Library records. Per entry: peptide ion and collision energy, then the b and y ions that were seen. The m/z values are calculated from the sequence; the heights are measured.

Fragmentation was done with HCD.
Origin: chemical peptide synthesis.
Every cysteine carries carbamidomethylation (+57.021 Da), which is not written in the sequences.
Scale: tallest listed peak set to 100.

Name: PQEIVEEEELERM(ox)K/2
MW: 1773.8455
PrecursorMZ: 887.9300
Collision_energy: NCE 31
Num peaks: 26
226.119 79 b2
294.148 2 y2
355.161 100 b3
450.249 18 y3
468.245 65 b4
567.314 26 b5
579.292 11 y4
654.311 3 y10^2+
692.376 11 y5
696.356 10 b6
710.853 3 y11^2+
741.360 6 b12^2+
775.374 15 y12^2+
814.877 2 b13^2+
821.419 15 y6
825.399 7 b7
839.404 18 y13^2+
950.461 18 y7
954.441 3 b8
1079.504 24 y8
1083.484 6 b9
1208.546 47 y9
1307.615 53 y10
1420.699 21 y11
1481.712 2 b12
1549.741 25 y12

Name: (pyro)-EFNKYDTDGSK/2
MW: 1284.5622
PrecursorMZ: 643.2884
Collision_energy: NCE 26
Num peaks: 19
147.113 27 y1
234.145 10 y2
259.108 4 b2
291.166 66 y3
373.151 9 b3
406.193 10 y4
457.217 19 y8^2+
501.246 9 b4
507.241 43 y5
514.238 16 y9^2+
622.268 55 y6
664.309 24 b5
779.336 31 b6
785.331 100 y7
880.384 4 b7
913.426 11 y8
995.411 44 b8
1052.432 3 b9
1139.464 8 b10

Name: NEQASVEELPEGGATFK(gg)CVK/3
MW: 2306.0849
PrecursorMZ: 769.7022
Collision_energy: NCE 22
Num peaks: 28
147.113 3 y1
244.093 36 b2
372.151 30 b3
406.212 3 y3
443.188 31 b4
448.737 2 y6^2+
530.221 8 b5
541.277 6 y9^2+
629.289 9 b6
648.350 4 y4
654.324 100 y11^2+
710.866 20 y12^2+
758.332 17 b7
775.388 17 y13^2+
795.418 5 y5
839.909 63 y14^2+
887.374 13 b8
889.443 29 y15^2+
896.466 7 y6
932.959 80 y16^2+
967.503 3 y7
968.478 94 y17^2+
1000.458 16 b9
1032.507 74 y18^2+
1081.546 10 y9
1210.589 4 y10
1307.641 41 y11
1420.725 3 y12

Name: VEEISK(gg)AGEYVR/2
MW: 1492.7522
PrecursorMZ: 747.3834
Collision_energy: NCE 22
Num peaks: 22
175.119 14 y1
229.118 24 b2
274.187 5 y2
358.161 51 b3
437.251 17 y3
471.245 25 b4
512.265 11 y8^2+
566.293 10 y4
568.807 16 y9^2+
623.315 53 y5
633.328 69 y10^2+
694.352 68 y6
697.849 15 y11^2+
800.415 23 b6
871.452 32 b7
928.473 14 b8
936.490 22 y7
1023.522 100 y8
1057.516 10 b9
1136.606 32 y9
1265.648 19 y10
1319.648 19 b11

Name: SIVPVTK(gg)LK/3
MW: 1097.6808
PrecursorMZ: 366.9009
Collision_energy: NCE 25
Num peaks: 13
147.113 6 y1
201.123 44 b2
260.197 12 y2
300.192 16 b3
302.195 2 y4^2+
397.245 14 b4
400.255 100 y6^2+
449.790 17 y7^2+
496.313 2 b5
502.335 17 y3
603.382 66 y4
702.451 27 y5
799.504 17 y6

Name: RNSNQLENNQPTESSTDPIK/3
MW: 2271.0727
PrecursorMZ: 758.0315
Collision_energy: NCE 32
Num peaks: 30
147.113 8 y1
236.617 1 b4^2+
260.197 2 y2
271.151 3 b2
300.646 8 b5^2+
357.188 4 b6^2+
357.250 30 y3
421.709 3 b7^2+
472.277 3 y4
478.731 4 b8^2+
489.243 3 y9^2+
535.752 18 b9^2+
537.769 17 y10^2+
573.324 3 y5
599.782 22 b10^2+
600.285 46 b5
648.308 1 b11^2+
660.356 8 y6
713.369 35 b6
747.388 21 y7
842.411 38 b7
876.431 13 y8
956.454 19 b8
977.479 15 y9
1070.497 15 b9
1074.531 100 y10
1198.556 21 b10
1202.590 2 y11
1316.633 2 y12
1430.676 2 y13

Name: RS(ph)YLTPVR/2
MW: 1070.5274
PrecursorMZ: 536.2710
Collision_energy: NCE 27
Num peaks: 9
175.119 100 y1
324.107 53 b2
371.240 73 y3
472.288 62 y4
600.254 32 b4
701.302 19 b5
748.435 63 y6
897.423 36 b7
915.434 6 y7

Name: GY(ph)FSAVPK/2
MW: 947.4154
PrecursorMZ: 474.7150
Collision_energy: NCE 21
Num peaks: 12
147.113 8 y1
244.166 100 y2
301.058 49 b2
343.234 11 y3
414.271 7 y4
448.127 14 b3
501.303 23 y5
535.159 5 b4
606.196 16 b5
648.372 53 y6
705.264 31 b6
802.317 2 b7

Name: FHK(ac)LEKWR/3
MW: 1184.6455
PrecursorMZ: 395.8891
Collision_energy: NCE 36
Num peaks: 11
175.119 80 y1
285.135 71 b2
361.198 100 y2
413.235 5 b6^2+
451.266 13 y6^2+
455.240 52 b3
489.293 70 y3
519.796 14 y7^2+
618.336 52 y4
731.420 71 y5
901.525 44 y6

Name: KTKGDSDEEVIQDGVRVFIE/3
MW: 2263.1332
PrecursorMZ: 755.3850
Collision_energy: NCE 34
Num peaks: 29
148.060 91 y1
230.150 16 b2
261.145 48 y2
358.245 9 b3
366.680 16 b7^2+
431.201 14 b8^2+
495.722 83 b9^2+
507.281 2 y4
530.293 21 b5
545.257 58 b10^2+
601.799 11 b11^2+
617.325 8 b6
663.382 27 y5
665.828 4 b12^2+
723.341 5 b13^2+
732.352 19 b7
762.451 11 y6
819.472 100 y7
861.395 25 b8
879.437 33 b16^2+
928.971 16 b17^2+
934.499 95 y8
990.437 67 b9
1002.505 34 b18^2+
1059.047 6 b19^2+
1062.558 89 y9
1089.506 63 b10
1175.642 30 y10
1202.590 14 b11

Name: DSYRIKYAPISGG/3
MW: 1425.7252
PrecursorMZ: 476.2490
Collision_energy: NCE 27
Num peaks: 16
133.061 100 y2
203.066 6 b2
220.093 61 y3
430.230 4 y5
463.740 2 b7^2+
499.259 87 b8^2+
522.231 9 b4
547.785 43 b9^2+
604.327 56 b10^2+
612.840 3 y11^2+
635.315 11 b5
647.843 21 b11^2+
676.354 4 b12^2+
763.410 7 b6
926.473 3 b7
997.510 17 b8

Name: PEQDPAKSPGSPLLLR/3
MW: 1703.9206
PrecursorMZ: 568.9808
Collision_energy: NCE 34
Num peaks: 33
175.119 12 y1
227.103 36 b2
288.203 4 y2
306.216 16 y5^2+
349.732 3 y6^2+
355.161 13 b3
401.287 11 y3
426.769 33 y8^2+
427.206 7 b8^2+
470.188 53 b4
470.285 5 y9^2+
475.733 1 b9^2+
504.243 1 b10^2+
514.371 11 y4
534.332 7 y10^2+
547.759 1 b11^2+
567.241 4 b5
569.851 1 y11^2+
611.424 53 y5
618.377 28 y12^2+
638.278 16 b6
675.891 4 y13^2+
698.456 16 y6
739.920 6 y14^2+
755.477 38 y7
766.373 7 b7
804.441 11 y15^2+
852.530 100 y8
939.562 50 y9
1067.657 6 y10
1094.511 1 b11
1138.694 3 y11
1235.747 3 y12